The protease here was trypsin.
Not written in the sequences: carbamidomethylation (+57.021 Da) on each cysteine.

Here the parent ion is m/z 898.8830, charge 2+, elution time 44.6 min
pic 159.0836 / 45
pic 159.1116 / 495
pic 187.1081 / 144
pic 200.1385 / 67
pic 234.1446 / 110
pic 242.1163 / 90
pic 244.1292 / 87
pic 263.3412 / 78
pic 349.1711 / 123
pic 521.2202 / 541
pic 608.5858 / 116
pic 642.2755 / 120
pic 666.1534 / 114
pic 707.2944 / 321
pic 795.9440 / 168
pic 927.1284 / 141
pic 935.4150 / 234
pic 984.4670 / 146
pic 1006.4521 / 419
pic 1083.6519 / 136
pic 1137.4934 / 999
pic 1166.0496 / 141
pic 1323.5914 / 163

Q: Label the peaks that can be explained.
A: 234.1446: y2 +SK, 349.1711: y3 +D, 521.2202: y5 +GD, 707.2944: y6 +W, 935.4150: y8 +DL, 1006.4521: y9 +A, 1137.4934: y10 +M, 1323.5914: y12 +SV, 187.1081: b2 +SV, 244.1292: b3 +G, 642.2755: b7-18, 159.1116: a2

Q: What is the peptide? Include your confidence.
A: SVGDDSVMADLWGDDSK [high, 99%]

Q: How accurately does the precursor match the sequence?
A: Computed m/z 898.8858, giving -3.1 ppm error.

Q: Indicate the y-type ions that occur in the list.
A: y2, y3, y5, y6, y8, y9, y10 and y12.

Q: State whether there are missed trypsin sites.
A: No.